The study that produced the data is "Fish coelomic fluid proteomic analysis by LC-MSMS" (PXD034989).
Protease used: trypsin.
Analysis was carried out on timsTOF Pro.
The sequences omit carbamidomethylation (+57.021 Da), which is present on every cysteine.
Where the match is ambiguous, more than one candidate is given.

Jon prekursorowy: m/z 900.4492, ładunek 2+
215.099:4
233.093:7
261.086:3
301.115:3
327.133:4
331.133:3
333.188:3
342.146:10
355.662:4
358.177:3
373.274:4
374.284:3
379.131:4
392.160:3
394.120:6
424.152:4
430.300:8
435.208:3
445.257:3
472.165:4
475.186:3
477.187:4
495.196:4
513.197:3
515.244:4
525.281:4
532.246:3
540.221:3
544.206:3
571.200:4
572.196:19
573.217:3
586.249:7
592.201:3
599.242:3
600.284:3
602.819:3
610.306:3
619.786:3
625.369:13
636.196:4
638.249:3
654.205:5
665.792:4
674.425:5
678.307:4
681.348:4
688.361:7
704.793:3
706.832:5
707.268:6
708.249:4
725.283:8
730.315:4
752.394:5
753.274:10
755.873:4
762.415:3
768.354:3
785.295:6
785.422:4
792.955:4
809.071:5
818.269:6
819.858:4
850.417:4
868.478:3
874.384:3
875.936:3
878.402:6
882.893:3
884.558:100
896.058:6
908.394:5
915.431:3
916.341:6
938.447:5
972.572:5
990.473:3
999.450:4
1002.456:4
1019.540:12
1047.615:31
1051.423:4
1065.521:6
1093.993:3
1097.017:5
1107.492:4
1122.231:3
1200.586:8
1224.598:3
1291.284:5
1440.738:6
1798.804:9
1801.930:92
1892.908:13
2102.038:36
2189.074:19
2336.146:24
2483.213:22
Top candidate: EMVDDYYPILMGIIK
Assignment confidence: very high, 99%
Alternative assignments: none
Elemental formula: C83H130N16O24S2
Calculated mass: 1798.8885 Da
Cleavages seen: 8 of 14
Observed mass: 1798.884 Da
What each peak is: 233.093: a_2, 261.086: b_2, 342.146: b_3-H2O, 373.274: y_3, 394.120: int(DDY), 430.300: y_4, 475.186: b_4, 572.196: b_5-H2O, 625.369: int(PILMGI), 674.425: y_6, 753.274: b_6, 884.558: y_8, 916.341: b_7, 1047.615: y_9, 1440.738: y_12
Probable co-eluting peptide: NVFFSPLGISTALSM[Oxidation]LSTGASGETHR (3+), giving 1002.456: y_10, 2102.038: y_21, 2189.074: y_22, 2336.146: y_23, 2483.213: y_24